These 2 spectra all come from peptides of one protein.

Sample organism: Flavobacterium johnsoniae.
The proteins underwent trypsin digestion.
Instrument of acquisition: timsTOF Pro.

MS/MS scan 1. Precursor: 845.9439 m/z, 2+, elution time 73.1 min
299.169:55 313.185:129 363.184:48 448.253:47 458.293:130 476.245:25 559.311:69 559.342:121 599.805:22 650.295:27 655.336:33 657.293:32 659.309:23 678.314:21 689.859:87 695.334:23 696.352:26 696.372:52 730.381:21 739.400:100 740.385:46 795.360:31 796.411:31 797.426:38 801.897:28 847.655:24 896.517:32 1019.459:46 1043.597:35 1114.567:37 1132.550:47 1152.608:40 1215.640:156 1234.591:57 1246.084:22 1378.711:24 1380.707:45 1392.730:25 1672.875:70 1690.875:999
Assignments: y4 458.293, y5 559.342, y8 896.517, y9 1043.597, y11 1215.640, y12 1378.711, y12++ 689.859, y13++ 739.400, y14++ 796.411, b3 313.185, b4 476.245, b7 795.360, b9 1019.459, b10 1132.550, y11-NH3++ 599.805, y13-H2O++ 730.381, a4 448.253, parent 1690.875
Proposed peptide: VNVYGDFSHLTPTIK (confidence 99%)

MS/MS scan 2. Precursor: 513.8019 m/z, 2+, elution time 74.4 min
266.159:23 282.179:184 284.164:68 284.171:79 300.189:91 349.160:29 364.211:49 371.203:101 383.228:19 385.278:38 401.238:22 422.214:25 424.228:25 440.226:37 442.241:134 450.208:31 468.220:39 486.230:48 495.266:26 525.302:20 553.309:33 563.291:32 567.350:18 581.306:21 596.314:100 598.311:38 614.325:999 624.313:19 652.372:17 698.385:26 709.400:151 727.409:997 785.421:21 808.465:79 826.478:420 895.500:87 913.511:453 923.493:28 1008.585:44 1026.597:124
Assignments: y2 284.171, y3 371.203, y4 442.241, y6 614.325, y7 727.409, y7++ 364.211, y8 826.478, y9 913.511, b3 300.189, y2-H2O 266.159, y4-H2O 424.228, y5-H2O 495.266, y6-H2O 596.314, y7-H2O 709.400, y8-H2O 808.465, y9-H2O 895.500, b3-H2O 282.179, b6-H2O 567.350, parent 1026.597, int SVLT 401.238
Proposed peptide: LSVLTAASHK (confidence 99%)

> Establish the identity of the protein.
RagB/SusD domain protein (Fjoh_0404, A5FMX2).

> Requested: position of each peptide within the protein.
LSVLTAASHK (179-188), VNVYGDFSHLTPTIK (319-333).

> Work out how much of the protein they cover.
25 out of 488 residues (5%).